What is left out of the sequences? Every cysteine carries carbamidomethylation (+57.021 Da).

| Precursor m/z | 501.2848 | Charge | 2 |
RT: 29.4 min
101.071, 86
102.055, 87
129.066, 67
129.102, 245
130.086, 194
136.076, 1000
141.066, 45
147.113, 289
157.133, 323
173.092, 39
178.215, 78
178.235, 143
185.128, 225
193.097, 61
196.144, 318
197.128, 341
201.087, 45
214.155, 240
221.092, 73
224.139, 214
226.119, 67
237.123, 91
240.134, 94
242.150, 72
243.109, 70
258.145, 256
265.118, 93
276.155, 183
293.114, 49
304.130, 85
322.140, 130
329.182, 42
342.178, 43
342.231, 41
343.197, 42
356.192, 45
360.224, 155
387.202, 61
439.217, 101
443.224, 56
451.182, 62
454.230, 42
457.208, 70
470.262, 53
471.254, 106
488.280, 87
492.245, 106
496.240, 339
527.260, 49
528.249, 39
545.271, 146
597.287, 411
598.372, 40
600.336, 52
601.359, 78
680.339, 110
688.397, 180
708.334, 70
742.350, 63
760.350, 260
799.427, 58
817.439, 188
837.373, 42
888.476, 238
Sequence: IAESLQNVK
Posterior probability: 0.99
Mods: none
Formula: C43H76N12O15
Monoisotopic mass: 1000.5553 Da
Error: -0.3 ppm
Bonds covered: 7 of 8
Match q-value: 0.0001
Order taken from the database: N7-V8
Marked peaks:
157.133  a2
147.113  y1
129.102  y1-H2O
888.476  y8
185.128  b2
130.086  y1-NH3
817.439  y7
688.397  y6
360.224  y3
471.254  y4-NH3
102.055  imm. E
488.280  y4
101.071  imm. Q
601.359  y5
799.427  y7-H2O
443.224  int(SLQN)
356.192  int(LQN)
342.178  int(QNV)
343.197  y3-NH3
329.182  int(SLQ)

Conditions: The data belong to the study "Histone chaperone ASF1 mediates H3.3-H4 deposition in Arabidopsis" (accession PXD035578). Sample origin: Arabidopsis thaliana. The study asks whether the Arabidopsis histone chaperone ASF1 works with the HIRA (H3.3) or CAF-1 (H3.1) deposition pathway. Immunoprecipitation-mass spectrometry of tagged ASF1A and ASF1B from inflorescences identified interacting proteins, alongside genetic, chromatin and transcriptomic analyses of asf1 mutants. The sample: strain: Col-0; method: IP-MS, 140 min gradient, Orbitrap. The peptides come from proteins digested with trypsin. Dissociation method: HCD.